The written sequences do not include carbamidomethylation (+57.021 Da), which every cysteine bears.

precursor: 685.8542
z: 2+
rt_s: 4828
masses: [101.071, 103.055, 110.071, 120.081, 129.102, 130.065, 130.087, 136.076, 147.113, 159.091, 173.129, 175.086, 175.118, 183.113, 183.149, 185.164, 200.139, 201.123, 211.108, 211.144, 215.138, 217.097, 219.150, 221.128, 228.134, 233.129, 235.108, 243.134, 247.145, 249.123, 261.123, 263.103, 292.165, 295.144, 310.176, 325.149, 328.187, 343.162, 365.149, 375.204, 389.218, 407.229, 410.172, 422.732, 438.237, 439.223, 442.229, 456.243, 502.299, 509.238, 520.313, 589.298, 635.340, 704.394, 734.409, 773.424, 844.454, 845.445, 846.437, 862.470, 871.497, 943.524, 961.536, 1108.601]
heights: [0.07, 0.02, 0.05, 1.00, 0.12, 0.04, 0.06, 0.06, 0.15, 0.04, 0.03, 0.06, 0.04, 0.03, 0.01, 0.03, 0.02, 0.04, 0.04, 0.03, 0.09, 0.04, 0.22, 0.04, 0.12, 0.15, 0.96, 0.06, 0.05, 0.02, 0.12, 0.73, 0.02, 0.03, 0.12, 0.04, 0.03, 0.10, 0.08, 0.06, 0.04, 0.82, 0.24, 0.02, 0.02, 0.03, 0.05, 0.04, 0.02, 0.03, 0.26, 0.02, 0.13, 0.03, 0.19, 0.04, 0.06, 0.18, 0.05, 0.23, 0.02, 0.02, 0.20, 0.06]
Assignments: y1 at 147.113, y2 at 310.176, y3 at 407.229, y4 at 520.313, y5 at 635.340, y6 at 734.409, y7 at 862.470, y8 at 961.536, y9 at 1108.601, b2 at 263.103, b3 at 410.172, b4 at 509.238, y1-H2O at 129.102, y1-NH3 at 130.087, y2-H2O at 292.165, y3-H2O at 389.218, y4-H2O at 502.299, y7-H2O at 844.454, y7-NH3 at 845.445, y7-H2O++ at 422.732, y8-H2O at 943.524, a2 at 235.108, internal LP-CO at 183.149, internal VQ-CO at 200.139, internal LP at 211.144, internal FV-CO at 219.150, internal VQ at 228.134, internal PY-CO at 233.129, internal FV at 247.145, internal PY at 261.123, internal FF at 295.144, internal VDL at 328.187, internal QVD at 343.162, internal FVQ at 375.204, internal VQVD at 442.229, internal QVDL at 456.243, Imm-Q at 101.071, Imm-F at 120.081, Imm-Y at 136.076
Peptide candidates:
  DFFVQVDLPYK [99%]
PTMs: none
Elemental formula: C67H95N13O18
Precursor error: +1.5 ppm
Explained intensity: 87%
Cleavages seen: 9 of 10
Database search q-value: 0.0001
Precursor neutral mass: 1369.694 Da
Order taken from the database: D1-F2

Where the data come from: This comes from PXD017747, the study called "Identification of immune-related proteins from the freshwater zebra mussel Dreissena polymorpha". Species of origin: Dreissena polymorpha. Protein digestion was performed with trypsin. Data acquired on Q Exactive HF.